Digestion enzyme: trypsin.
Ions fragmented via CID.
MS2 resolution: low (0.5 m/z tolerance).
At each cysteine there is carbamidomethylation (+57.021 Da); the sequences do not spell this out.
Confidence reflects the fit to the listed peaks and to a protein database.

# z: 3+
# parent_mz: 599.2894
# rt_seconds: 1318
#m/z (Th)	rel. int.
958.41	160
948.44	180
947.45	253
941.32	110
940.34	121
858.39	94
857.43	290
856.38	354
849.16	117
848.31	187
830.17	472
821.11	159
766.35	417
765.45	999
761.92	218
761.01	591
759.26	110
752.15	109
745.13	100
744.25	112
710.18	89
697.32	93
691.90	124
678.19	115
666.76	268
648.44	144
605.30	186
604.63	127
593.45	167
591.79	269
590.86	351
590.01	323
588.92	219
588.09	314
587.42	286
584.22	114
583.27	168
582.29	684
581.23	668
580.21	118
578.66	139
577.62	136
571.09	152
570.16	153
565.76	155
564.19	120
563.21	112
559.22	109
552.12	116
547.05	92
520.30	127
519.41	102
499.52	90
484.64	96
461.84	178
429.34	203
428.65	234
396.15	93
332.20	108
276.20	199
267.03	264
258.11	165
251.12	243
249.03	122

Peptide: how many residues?
16 amino acid residues.

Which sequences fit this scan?
HEFSSPPSAPPKEEEK
Match confidence: firm

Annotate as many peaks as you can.
y14 2+ at 765.45; b14 2+ at 761.01; y15 2+ at 830.17; y7 at 856.38; b5 at 588.09; b2 at 267.03; b4 2+ at 251.12; y2 at 276.20; b9-H2O 2+ or y13 3+ at 461.84; parent-H2O 3+ at 593.45; y2-H2O at 258.11; b5-H2O at 570.16; y12 2+ at 648.44; y13 2+ at 691.90; b2-H2O at 249.03; b9 at 940.34; y6 at 759.26; b10 2+ at 519.41; b3-H2O at 396.15

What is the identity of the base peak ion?
mz=765.45; ion=y14 2+; description=the last 14 residues (FSSPPSAPPKEEEK), charge 2+

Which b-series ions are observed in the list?
b2, b4, b5, b9, b10 and b14.

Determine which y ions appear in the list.
y2, y6, y7, y12, y13, y14 and y15.